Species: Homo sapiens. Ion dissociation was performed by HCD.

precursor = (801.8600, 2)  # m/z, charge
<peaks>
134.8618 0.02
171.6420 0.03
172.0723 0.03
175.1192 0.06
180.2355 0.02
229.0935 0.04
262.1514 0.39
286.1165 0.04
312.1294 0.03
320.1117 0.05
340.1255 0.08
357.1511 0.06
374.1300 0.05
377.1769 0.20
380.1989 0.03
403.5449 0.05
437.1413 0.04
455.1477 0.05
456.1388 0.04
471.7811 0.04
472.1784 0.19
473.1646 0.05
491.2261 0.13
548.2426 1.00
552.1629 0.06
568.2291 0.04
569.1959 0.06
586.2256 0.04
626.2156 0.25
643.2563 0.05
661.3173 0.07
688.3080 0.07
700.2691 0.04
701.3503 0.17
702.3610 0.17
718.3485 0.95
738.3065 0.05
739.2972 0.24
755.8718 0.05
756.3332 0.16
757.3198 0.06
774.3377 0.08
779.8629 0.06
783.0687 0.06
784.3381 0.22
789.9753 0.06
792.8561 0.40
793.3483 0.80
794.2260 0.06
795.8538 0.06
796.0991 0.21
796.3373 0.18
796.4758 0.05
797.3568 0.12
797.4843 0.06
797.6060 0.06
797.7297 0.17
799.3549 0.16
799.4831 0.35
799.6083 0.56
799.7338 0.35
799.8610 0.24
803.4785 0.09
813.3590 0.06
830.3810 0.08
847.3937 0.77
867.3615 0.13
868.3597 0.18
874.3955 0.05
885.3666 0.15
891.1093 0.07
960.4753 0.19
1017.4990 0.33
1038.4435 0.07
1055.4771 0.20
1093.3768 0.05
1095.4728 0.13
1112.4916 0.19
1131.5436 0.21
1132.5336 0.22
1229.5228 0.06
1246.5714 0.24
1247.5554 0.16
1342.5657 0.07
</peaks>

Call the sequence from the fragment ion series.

With a charge of 2+, the precursor at m/z 801.8600 amounts to 1601.705 Da as a neutral molecule.

The y-ion series, read from the C-terminus, with a start of 19.018 (water plus a proton):
y1 175.1192: +156.1014 = R
y2 262.1514: +87.0322 = S
y3 377.1769: +115.0255 = D
y4 491.2261: +114.0492 = N
y5 548.2426: +57.0165 = G
y6 661.3173: +113.0747 = L/I
y7 718.3485: +57.0312 = G
y8 847.3937: +129.0452 = E
y9 960.4753: +113.0816 = L/I
y10 1017.4990: +57.0237 = G
y11 1131.5436: +114.0446 = N
y12 1246.5714: +115.0278 = D
MH+ exceeds the last y ion by 356.14, corresponding to a gap, not read here

Here is the b series, read from the N-terminus and starting from a proton (1.007):
b? 172.0723: +171.0650 = maybe G + N; order not shown
b? 229.0935: +57.0212 = G
b? 357.1511: +128.0576 = Q
b? 472.1784: +115.0273 = D
b? 586.2256: +114.0472 = N
b? 756.3332: +170.1076 = maybe A + V, or G + L/I; order not shown
b? 885.3666: +129.0334 = E
b? 1055.4771: +170.1105 = maybe A + V, or G + L/I; order not shown
b? 1112.4916: +57.0145 = G

Reading, N- to C-terminus: (171.0650 Da)GQDNGLEGLGNDSR (unresolved stretches are given as masses). I and L are not distinguished.

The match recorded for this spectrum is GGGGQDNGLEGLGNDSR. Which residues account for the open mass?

171.0650: GGG, 171.064 by calculation
The whole peptide comes to 1601.703 Da, against 1601.705 measured.

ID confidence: 99%
Peak assignments: b3 (172.0723) | y1 (175.1192) | b4 (229.0935) | y2 (262.1514) | b5-NH3 (340.1255) | b5 (357.1511) | GNDS internal (374.1300) | y3 (377.1769) | b6-NH3 (455.1477) | b6 (472.1784) | y4 (491.2261) | y5 (548.2426) | b7-NH3 (569.1959) | b7 (586.2256) | b8-NH3 (626.2156) | y6 (661.3173) | y7 (718.3485) | b9-H2O (738.3065) | b9-NH3 (739.2972) | b9 (756.3332) | p-H2O 2+ (792.8561) | p-NH3 2+ (793.3483) | y8 (847.3937) | b10-H2O (867.3615) | b10 (885.3666) | y9 (960.4753) | y10 (1017.4990) | b12-NH3 (1038.4435) | b12 (1055.4771) | b13-NH3 (1095.4728) | b13 (1112.4916) | y11 (1131.5436) | y12 (1246.5714)